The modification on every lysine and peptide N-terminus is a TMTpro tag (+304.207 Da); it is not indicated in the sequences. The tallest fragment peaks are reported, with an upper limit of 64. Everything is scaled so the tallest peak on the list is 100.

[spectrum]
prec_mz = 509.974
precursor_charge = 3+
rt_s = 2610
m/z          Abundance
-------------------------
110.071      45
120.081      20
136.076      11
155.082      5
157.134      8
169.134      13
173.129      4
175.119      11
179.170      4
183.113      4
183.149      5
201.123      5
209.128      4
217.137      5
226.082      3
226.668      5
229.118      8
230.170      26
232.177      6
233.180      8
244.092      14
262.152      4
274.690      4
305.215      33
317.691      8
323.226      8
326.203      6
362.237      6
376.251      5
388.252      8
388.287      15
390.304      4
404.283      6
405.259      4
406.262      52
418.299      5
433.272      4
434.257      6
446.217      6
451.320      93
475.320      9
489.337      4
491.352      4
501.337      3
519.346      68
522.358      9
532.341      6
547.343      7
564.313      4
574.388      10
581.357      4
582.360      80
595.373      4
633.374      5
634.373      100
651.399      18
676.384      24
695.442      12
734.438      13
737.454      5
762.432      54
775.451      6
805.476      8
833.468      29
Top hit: TLDQAIMK
Probability: 0.99
Modified residues: only the fixed ones
Elemental formula: C55[13C]14H120N12[15N]4O19S
Calculated mass: 1526.8987 Da
Matched intensity: 59%
Cleavages seen: 7 of 7
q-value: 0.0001
From protein: DNA repair protein RAD50 (RAD50, Q92878)
Position in protein: 1127-1134
Species: Homo sapiens
Fragment ions:
- b3, 634.373
- y1, 451.320
- y2, 582.360
- b2, 519.346
- b4, 762.432
- b1, 406.262
- cleaved tag, 305.215
- b5, 833.468
- internal DQ, 244.092
- a4, 734.438
- y3, 695.442
- internal LD, 229.118
- a5, 805.476
- internal LD-CO, 201.123
- a2, 491.352
- b2-H2O, 501.337

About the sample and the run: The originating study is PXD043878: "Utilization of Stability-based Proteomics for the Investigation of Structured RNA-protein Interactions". The sample material stems from Homo sapiens. Conditions of this sample: strain: LNCaP; material: nuclear lysate. Proteins were cut into peptides with trypsin. Instrument and fragmentation method: Orbitrap Exploris 480, HCD.